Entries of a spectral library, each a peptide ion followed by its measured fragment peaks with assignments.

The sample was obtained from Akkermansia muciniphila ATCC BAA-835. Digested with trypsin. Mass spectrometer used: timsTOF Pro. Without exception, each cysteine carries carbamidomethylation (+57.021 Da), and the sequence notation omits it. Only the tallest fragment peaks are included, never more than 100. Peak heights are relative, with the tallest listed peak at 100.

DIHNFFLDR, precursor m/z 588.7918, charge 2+
<peaks>
[227.177,2]
[279.144,1]
[290.143,2] = y2
[295.142,1] = internal-FF
[348.150,1]
[348.169,1] = b3-H2O
[349.167,1]
[366.175,11] = b3
[399.176,2] = internal-HNF
[403.227,3] = y3
[410.701,1]
[449.192,1]
[466.221,4] = y7-NH3^2+
[470.732,1]
[480.218,7] = b4
[520.235,1]
[522.764,1] = y8-NH3^2+
[523.270,2]
[531.274,3] = y8^2+
[531.782,3]
[533.269,1] = y4-NH3
[536.272,2]
[536.764,7]
[544.249,1]
[550.293,6] = y4
[555.285,2]
[557.310,1]
[558.218,1]
[571.767,3]
[627.286,7] = b5
[631.335,1]
[636.335,1]
[697.359,18] = y5
[742.378,1]
[777.360,1]
[794.379,2] = y6-NH3
[811.406,31] = y6
[812.381,2]
[822.375,3]
[948.465,42] = y7
[1159.556,13]
[1176.576,100] = p
</peaks>
Est. probability: 99%

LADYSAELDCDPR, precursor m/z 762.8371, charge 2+
<peaks>
[251.098,4]
[251.105,3]
[254.160,3] = y2-H2O
[255.147,3] = y2-NH3
[272.172,54] = y2
[274.129,3]
[279.094,3] = internal-DY
[288.153,13]
[300.157,31] = b3
[301.150,4]
[302.099,3]
[348.120,3] = internal-DYS-H2O
[350.127,3]
[350.137,3]
[353.218,4]
[366.131,6] = internal-DYS
[385.173,5]
[387.193,9] = y3
[401.202,3] = internal-SAEL
[403.182,7]
[419.152,8]
[423.181,3]
[435.224,20] = a4
[436.219,3]
[437.168,4] = internal-ADYS
[440.209,4]
[451.174,3]
[463.220,17] = b4
[472.278,5]
[484.235,3]
[496.177,3]
[505.229,3]
[508.204,8]
[510.208,3]
[514.771,4]
[522.256,8] = a5
[532.240,5] = b5-H2O
[539.255,3]
[547.227,11] = y4
[549.229,4]
[550.247,24] = b5
[566.209,11]
[585.294,3]
[587.268,5]
[589.271,4]
[593.294,6] = a6
[603.275,14] = b6-H2O
[603.301,5]
[619.246,4]
[621.280,14] = b6
[637.240,6]
[662.254,57] = y5
[670.340,6]
[670.767,5] = y11^2+
[671.276,6]
[672.238,3]
[675.846,6]
[679.291,4]
[705.841,3]
[707.294,3]
[722.320,9]
[728.387,15]
[731.357,6]
[732.313,5] = b7-H2O
[750.327,9] = b7
[753.322,11]
[753.366,3]
[755.818,3]
[765.354,3]
[771.361,2]
[775.338,53] = y6
[781.419,4]
[787.320,3]
[799.429,7]
[802.384,4]
[816.451,4]
[827.402,6]
[828.392,5]
[835.409,6]
[856.451,5]
[863.415,8] = b8
[872.413,7]
[904.384,44] = y7
[909.482,3]
[927.483,4]
[975.419,32] = y8
[978.429,6] = b9
[1010.525,3]
[1062.448,38] = y9
[1225.505,10] = y10
[1242.629,3]
[1340.549,4] = y11
[1350.688,16]
[1505.623,20]
[1506.642,21]
[1510.764,6]
[1522.759,19]
[1524.660,100] = p
[1526.742,3]
[1528.781,5]
</peaks>
Est. probability: 99%